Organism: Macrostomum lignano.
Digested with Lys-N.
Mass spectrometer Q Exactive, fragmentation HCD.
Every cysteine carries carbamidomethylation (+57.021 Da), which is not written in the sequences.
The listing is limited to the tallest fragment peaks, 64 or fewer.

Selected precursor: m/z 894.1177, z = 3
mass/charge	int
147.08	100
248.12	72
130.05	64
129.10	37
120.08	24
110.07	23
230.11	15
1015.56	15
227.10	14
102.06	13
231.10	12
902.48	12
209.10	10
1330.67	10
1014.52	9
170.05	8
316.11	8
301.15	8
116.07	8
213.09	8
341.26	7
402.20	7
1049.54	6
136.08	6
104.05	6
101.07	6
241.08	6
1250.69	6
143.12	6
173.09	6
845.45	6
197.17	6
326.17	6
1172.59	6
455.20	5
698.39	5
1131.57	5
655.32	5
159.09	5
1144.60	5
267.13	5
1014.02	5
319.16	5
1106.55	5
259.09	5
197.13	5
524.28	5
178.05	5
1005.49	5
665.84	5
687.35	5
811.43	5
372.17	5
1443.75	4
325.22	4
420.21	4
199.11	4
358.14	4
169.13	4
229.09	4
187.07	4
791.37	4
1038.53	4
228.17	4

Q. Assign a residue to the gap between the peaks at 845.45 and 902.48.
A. Subtraction gives 57.03, which matches the residue mass of glycine (G) (57.02).

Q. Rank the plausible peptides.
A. KVINNEFGIEEGLMTTIHAYTATQ [99%]

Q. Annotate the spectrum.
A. 101.07 immonium Q; 102.06 immonium E; 104.05 immonium M; 110.07 immonium H; 120.08 immonium F; 130.05 y1-NH3; 136.08 immonium Y; 147.08 y1; 173.09 TA internal; 187.07 EG internal; 209.10 HA internal; 228.17 b2; 229.09 NN internal; 230.11 y2-H2O; 231.10 y2-NH3; 241.08 EE-H2O internal; 248.12 y2; 259.09 EE internal; 301.15 y3-H2O; 316.11 EEG internal; 319.16 y3; 341.26 b3; 358.14 NNE internal; 372.17 HAY internal; 402.20 y4-H2O; 420.21 y4; 665.84 b12^2+; 698.39 b6; 791.37 y7; 845.45 b7; 902.48 b8; 1005.49 y9; 1014.02 b18^2+; 1014.52 b18^2+ 13C; 1015.56 b9; 1049.54 b19^2+; 1106.55 y10; 1144.60 b10; 1172.59 b21-H2O^2+; 1330.67 b12; 1443.75 b13

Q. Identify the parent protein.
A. glyceraldehyde-3-phosphate dehydrogenase (phosphorylating) (A0A1I8I4Y4), residues 389 to 412; number of other genes with the same peptide: 3.

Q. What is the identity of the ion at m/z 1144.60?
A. The annotation at m/z 1144.60 is b10, which stands for the first 10 residues (KVINNEFGIE), charge 1+.

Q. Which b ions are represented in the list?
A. b2, b3, b6, b7, b8, b9, b10, b12, b13, b18 and b19.

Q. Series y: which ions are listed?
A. y1, y2, y3, y4, y7, y9 and y10.